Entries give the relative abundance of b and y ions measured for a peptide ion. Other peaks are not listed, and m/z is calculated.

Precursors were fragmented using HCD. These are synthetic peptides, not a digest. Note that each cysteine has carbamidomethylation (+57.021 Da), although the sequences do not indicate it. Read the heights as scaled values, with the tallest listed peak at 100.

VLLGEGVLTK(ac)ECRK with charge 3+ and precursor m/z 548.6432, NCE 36
m/z: 213.1598 Int.: 50.0 = b2; m/z: 303.2139 Int.: 4.0 = y2; m/z: 326.2438 Int.: 1.0 = b3; m/z: 381.7000 Int.: 2.0 = y5++; m/z: 432.2238 Int.: 16.0 = y6++; m/z: 463.2446 Int.: 16.0 = y3;
m/z: 488.7658 Int.: 25.0 = y7++; m/z: 538.3000 Int.: 4.0 = y8++; m/z: 566.8108 Int.: 31.0 = y9++; m/z: 569.3293 Int.: 2.0 = b6; m/z: 592.2872 Int.: 19.0 = y4; m/z: 631.3321 Int.: 14.0 = y10++;
m/z: 659.8428 Int.: 58.0 = y11++; m/z: 716.3848 Int.: 42.0 = y12++; m/z: 762.3927 Int.: 35.0 = y5; m/z: 772.9269 Int.: 6.0 = y13++; m/z: 863.4404 Int.: 89.0 = y6; m/z: 976.5244 Int.: 100.0 = y7;
m/z: 1075.5929 Int.: 9.0 = y8; m/z: 1132.6143 Int.: 28.0 = y9; m/z: 1261.6569 Int.: 4.0 = y10; m/z: 1318.6783 Int.: 14.0 = y11

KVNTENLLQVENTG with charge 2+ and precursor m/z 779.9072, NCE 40
m/z: 177.0870 Int.: 55.0 = y2; m/z: 228.1707 Int.: 6.0 = b2; m/z: 291.1299 Int.: 10.0 = y3; m/z: 342.2136 Int.: 15.0 = b3; m/z: 400.2191 Int.: 8.0 = b7++; m/z: 420.1725 Int.: 2.0 = y4;
m/z: 443.2613 Int.: 5.0 = b4; m/z: 686.3468 Int.: 63.0 = b6; m/z: 799.4308 Int.: 100.0 = b7; m/z: 912.5149 Int.: 43.0 = b8; m/z: 1040.5735 Int.: 22.0 = b9; m/z: 1139.6418 Int.: 4.0 = b10

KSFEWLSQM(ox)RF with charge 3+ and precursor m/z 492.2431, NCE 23
m/z: 166.0863 Int.: 4.0 = y1; m/z: 299.1443 Int.: 4.0 = y4++; m/z: 322.1874 Int.: 3.0 = y2; m/z: 339.6659 Int.: 12.0 = b5++; m/z: 342.6603 Int.: 30.0 = y5++; m/z: 363.2027 Int.: 1.0 = b3;
m/z: 396.2080 Int.: 5.0 = b6++; m/z: 399.2024 Int.: 8.0 = y6++; m/z: 439.7240 Int.: 8.0 = b7++; m/z: 469.2228 Int.: 19.0 = y3; m/z: 597.2814 Int.: 31.0 = y4; m/z: 655.3215 Int.: 4.0 = b10++;
m/z: 678.3246 Int.: 79.0 = b5; m/z: 684.3134 Int.: 100.0 = y5; m/z: 791.4086 Int.: 28.0 = b6; m/z: 797.3975 Int.: 8.0 = y6; m/z: 878.4407 Int.: 3.0 = b7

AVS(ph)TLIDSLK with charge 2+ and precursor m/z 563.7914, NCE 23
m/z: 147.1128 Int.: 9.0 = y1; m/z: 171.1128 Int.: 52.0 = b2; m/z: 260.1969 Int.: 3.0 = y2; m/z: 338.1112 Int.: 15.0 = b3; m/z: 347.2289 Int.: 11.0 = y3; m/z: 439.1588 Int.: 3.0 = b4;
m/z: 462.2558 Int.: 25.0 = y4; m/z: 478.7386 Int.: 2.0 = y8++; m/z: 528.2728 Int.: 12.0 = y9++; m/z: 552.2429 Int.: 11.0 = b5; m/z: 575.3399 Int.: 37.0 = y5; m/z: 665.3270 Int.: 5.0 = b6;
m/z: 688.4240 Int.: 17.0 = y6; m/z: 780.3539 Int.: 4.0 = b7; m/z: 789.4716 Int.: 20.0 = y7; m/z: 956.4700 Int.: 100.0 = y8

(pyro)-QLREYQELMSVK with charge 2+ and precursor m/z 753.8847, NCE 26
m/z: 147.1128 Int.: 100.0 = y1; m/z: 246.1812 Int.: 42.0 = y2; m/z: 333.2133 Int.: 61.0 = y3; m/z: 401.1981 Int.: 9.0 = b6++; m/z: 464.2537 Int.: 30.0 = y4; m/z: 465.7194 Int.: 32.0 = b7++;
m/z: 522.2615 Int.: 31.0 = b8++; m/z: 577.3378 Int.: 20.0 = y5; m/z: 631.2977 Int.: 21.0 = b10++; m/z: 673.3304 Int.: 7.0 = b5; m/z: 706.3804 Int.: 8.0 = y6; m/z: 801.3890 Int.: 19.0 = b6;
m/z: 930.4316 Int.: 77.0 = b7; m/z: 1043.5156 Int.: 71.0 = b8; m/z: 1174.5562 Int.: 53.0 = b9; m/z: 1261.5881 Int.: 47.0 = b10; m/z: 1360.6566 Int.: 53.0 = b11

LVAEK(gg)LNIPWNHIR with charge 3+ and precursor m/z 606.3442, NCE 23
m/z: 175.1190 Int.: 1.0 = y1; m/z: 213.1598 Int.: 23.0 = b2; m/z: 284.1969 Int.: 4.0 = b3; m/z: 288.2030 Int.: 1.0 = y2; m/z: 411.7221 Int.: 15.0 = y6++; m/z: 413.2395 Int.: 2.0 = b4;
m/z: 441.7558 Int.: 2.0 = b7++; m/z: 468.2641 Int.: 2.0 = y7++; m/z: 498.2979 Int.: 3.0 = b8++; m/z: 525.2856 Int.: 3.0 = y8++; m/z: 539.3049 Int.: 2.0 = y4; m/z: 581.8276 Int.: 3.0 = y9++;
m/z: 702.8966 Int.: 7.0 = y10++; m/z: 725.3842 Int.: 4.0 = y5; m/z: 767.4178 Int.: 13.0 = y11++; m/z: 802.9364 Int.: 100.0 = y12++; m/z: 822.4370 Int.: 24.0 = y6; m/z: 852.4706 Int.: 9.0 = y13++;
m/z: 882.5043 Int.: 4.0 = b7; m/z: 935.5210 Int.: 2.0 = y7; m/z: 995.5884 Int.: 6.0 = b8; m/z: 1049.5640 Int.: 1.0 = y8

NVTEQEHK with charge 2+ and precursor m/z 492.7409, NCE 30
m/z: 147.1128 Int.: 4.0 = y1; m/z: 214.1186 Int.: 19.0 = b2; m/z: 284.1717 Int.: 12.0 = y2; m/z: 315.1663 Int.: 3.0 = b3; m/z: 386.1852 Int.: 10.0 = y6++; m/z: 413.2143 Int.: 3.0 = y3;
m/z: 435.7194 Int.: 8.0 = y7++; m/z: 541.2729 Int.: 7.0 = y4; m/z: 670.3155 Int.: 12.0 = y5; m/z: 771.3632 Int.: 100.0 = y6; m/z: 838.3690 Int.: 1.0 = b7; m/z: 870.4316 Int.: 3.0 = y7

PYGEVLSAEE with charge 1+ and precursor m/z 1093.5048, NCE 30
m/z: 261.1234 Int.: 25.0 = b2; m/z: 277.1030 Int.: 3.0 = y2; m/z: 318.1448 Int.: 23.0 = b3; m/z: 435.1722 Int.: 3.0 = y4; m/z: 447.1874 Int.: 100.0 = b4; m/z: 546.2559 Int.: 59.0 = b5;
m/z: 548.2562 Int.: 3.0 = y5; m/z: 647.3246 Int.: 3.0 = y6; m/z: 659.3399 Int.: 27.0 = b6; m/z: 746.3719 Int.: 11.0 = b7; m/z: 817.4091 Int.: 5.0 = b8; m/z: 946.4517 Int.: 6.0 = b9

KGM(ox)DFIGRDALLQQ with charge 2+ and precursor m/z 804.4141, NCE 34
m/z: 147.0764 Int.: 100.0 = y1; m/z: 186.1237 Int.: 20.0 = b2; m/z: 275.1350 Int.: 56.9 = y2; m/z: 333.1591 Int.: 13.8 = b3; m/z: 388.2191 Int.: 20.0 = y3; m/z: 448.1860 Int.: 33.8 = b4;
m/z: 501.3031 Int.: 3.1 = y4; m/z: 518.7477 Int.: 23.1 = b9++; m/z: 554.2662 Int.: 43.1 = b10++; m/z: 572.3402 Int.: 3.1 = y5; m/z: 595.2545 Int.: 10.8 = b5; m/z: 610.8082 Int.: 89.2 = b11++;
m/z: 667.3503 Int.: 52.3 = b12++; m/z: 731.3796 Int.: 49.2 = b13++; m/z: 740.3666 Int.: 10.8 = y13++; m/z: 843.4683 Int.: 7.7 = y7; m/z: 900.4897 Int.: 73.9 = y8; m/z: 921.4611 Int.: 4.6 = b8;
m/z: 1013.5738 Int.: 38.5 = y9; m/z: 1036.4880 Int.: 9.2 = b9; m/z: 1107.5251 Int.: 9.2 = b10; m/z: 1160.6422 Int.: 43.1 = y10; m/z: 1220.6093 Int.: 20.0 = b11; m/z: 1275.6692 Int.: 21.5 = y11;
m/z: 1333.6932 Int.: 24.6 = b12; m/z: 1461.7518 Int.: 3.1 = b13; m/z: 1479.7261 Int.: 4.6 = y13